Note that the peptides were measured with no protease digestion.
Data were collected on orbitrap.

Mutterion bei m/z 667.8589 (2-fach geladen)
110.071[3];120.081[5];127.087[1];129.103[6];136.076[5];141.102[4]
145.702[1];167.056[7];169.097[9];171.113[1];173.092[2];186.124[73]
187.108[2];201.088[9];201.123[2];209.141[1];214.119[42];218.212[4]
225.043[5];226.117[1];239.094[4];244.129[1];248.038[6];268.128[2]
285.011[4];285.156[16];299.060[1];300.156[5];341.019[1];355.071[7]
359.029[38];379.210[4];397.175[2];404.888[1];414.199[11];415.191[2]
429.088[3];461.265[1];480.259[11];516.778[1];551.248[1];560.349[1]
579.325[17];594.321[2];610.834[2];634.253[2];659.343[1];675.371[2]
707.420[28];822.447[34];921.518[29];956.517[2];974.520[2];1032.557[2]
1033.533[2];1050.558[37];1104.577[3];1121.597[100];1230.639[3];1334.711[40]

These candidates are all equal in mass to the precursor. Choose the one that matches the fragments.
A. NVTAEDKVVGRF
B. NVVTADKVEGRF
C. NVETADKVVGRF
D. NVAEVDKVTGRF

D
Matching b and y ions: 5 for A, 5 for B, 5 for C and 13 for D.

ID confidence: near certain, 99%
Assignments:
m/z 120.081: immonium F
m/z 171.113: internal-VA
m/z 173.092: internal-AE-CO
m/z 186.124: a2
m/z 201.088: internal-AE
m/z 201.123: internal-VT
m/z 214.119: b2
m/z 244.129: internal-DK
m/z 268.128: b3-NH3
m/z 285.156: b3
m/z 300.156: internal-VAE
m/z 379.210: y3
m/z 397.175: b4-NH3
m/z 414.199: b4
m/z 461.265: y8++
m/z 480.259: y4
m/z 516.778: y9-H2O++
m/z 579.325: y5
m/z 610.834: y11++
m/z 659.343: p-NH3++
m/z 707.420: y6
m/z 822.447: y7
m/z 921.518: y8
m/z 1032.557: y9-H2O
m/z 1033.533: y9-NH3
m/z 1050.558: y9
m/z 1104.577: y10-NH3
m/z 1121.597: y10
m/z 1334.711: p